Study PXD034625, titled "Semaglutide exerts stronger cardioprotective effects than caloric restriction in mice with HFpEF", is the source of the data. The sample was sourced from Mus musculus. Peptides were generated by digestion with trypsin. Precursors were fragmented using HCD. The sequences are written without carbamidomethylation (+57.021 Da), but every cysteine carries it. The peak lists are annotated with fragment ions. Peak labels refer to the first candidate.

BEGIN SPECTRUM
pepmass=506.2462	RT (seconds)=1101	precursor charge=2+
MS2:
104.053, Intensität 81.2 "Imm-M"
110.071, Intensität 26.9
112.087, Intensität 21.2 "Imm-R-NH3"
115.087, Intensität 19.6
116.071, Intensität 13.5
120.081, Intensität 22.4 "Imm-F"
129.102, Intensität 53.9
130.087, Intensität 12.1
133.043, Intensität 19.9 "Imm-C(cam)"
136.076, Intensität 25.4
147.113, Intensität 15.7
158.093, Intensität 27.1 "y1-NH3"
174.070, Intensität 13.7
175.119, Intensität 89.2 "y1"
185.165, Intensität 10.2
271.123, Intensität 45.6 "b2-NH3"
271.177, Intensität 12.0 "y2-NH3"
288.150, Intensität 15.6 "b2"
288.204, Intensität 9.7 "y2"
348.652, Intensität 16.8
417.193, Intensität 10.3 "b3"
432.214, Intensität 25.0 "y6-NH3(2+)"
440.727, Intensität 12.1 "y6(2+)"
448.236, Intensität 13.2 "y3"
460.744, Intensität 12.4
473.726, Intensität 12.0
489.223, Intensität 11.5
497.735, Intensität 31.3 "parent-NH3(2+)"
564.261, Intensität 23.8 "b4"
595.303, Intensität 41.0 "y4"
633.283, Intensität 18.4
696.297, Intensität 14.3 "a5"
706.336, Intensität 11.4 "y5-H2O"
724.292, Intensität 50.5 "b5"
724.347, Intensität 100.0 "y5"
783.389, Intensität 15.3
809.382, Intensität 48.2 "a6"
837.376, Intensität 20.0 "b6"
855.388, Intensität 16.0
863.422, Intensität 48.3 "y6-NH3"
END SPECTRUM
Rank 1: MREFCIR, probability 99%
Bond coverage: 6 of 6
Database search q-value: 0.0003
Protein's organism: Mus musculus
Neutral mass: 1010.478 Da
Order not shown by the fragments: none